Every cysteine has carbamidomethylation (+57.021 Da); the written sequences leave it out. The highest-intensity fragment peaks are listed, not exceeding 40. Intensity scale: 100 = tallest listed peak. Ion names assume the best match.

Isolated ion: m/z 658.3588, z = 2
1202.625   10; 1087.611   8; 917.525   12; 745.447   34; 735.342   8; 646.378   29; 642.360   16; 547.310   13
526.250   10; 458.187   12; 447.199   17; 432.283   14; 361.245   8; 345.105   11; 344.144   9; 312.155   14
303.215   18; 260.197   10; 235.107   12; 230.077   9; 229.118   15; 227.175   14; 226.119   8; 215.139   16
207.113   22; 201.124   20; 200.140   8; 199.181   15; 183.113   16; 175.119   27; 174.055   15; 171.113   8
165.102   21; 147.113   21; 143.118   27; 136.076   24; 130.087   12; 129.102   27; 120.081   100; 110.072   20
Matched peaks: 745.447 y7, 646.378 y6, 129.102 y1-18, 147.113 y1, 201.124 a2, 229.118 b2, 432.283 y4, 547.310 y5, 458.187 b4, 130.087 y1-17, 345.105 internal-DDN, 260.197 y2, 1202.625 y11, 344.144 b3, 1087.611 y10, 361.245 y3
Best candidate: IDDNLVVDATLK
Confidence: very strong, 99%
PTMs: none
Error: -0.0 ppm
Share of listed intensity explained: 36%
Bonds covered: 11 of 11
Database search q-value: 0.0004

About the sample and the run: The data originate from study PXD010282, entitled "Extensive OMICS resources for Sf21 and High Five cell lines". The study's record names Spodoptera frugiperda and Trichoplusia ni. The digest was prepared with trypsin. Peaks come from MaxQuant's processed lists, in which most multiply charged fragments are given as 1+.